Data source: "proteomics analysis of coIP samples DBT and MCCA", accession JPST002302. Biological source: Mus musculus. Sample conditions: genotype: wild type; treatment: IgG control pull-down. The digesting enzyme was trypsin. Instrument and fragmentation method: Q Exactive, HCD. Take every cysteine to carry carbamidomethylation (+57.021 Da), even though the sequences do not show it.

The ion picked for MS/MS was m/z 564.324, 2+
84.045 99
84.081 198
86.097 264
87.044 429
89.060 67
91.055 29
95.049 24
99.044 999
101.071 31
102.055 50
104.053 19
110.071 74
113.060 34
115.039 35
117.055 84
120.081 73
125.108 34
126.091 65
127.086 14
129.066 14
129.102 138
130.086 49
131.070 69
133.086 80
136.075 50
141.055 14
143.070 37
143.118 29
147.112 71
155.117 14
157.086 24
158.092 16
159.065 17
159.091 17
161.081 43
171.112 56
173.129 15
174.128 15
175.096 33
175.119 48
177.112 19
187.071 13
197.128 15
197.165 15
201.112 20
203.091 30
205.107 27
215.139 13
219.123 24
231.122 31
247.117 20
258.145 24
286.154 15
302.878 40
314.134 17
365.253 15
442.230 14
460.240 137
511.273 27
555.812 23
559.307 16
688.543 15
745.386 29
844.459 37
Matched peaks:
- imm E-H2O, 84.05
- imm K-NH3, 84.08
- imm L/I, 86.10
- imm E, 102.06
- y1-H2O, 129.10
- y1-NH3, 130.09
- a1, 143.12
- y1, 147.11
- imm W, 159.09
- b1, 171.11
- y2-H2O, 258.15
- b3-H2O, 365.25
- y4-H2O, 442.23
- y4, 460.24
- p-NH3++, 555.81
- y5, 559.31
- y6, 745.39
- y7, 844.46
Top hit: (+42.01)-KLVWVPSEK
Est. probability: 0.40
Also possible: K(+42.01)LVWVPSEK (0.30)
Measured neutral mass: 1126.633 Da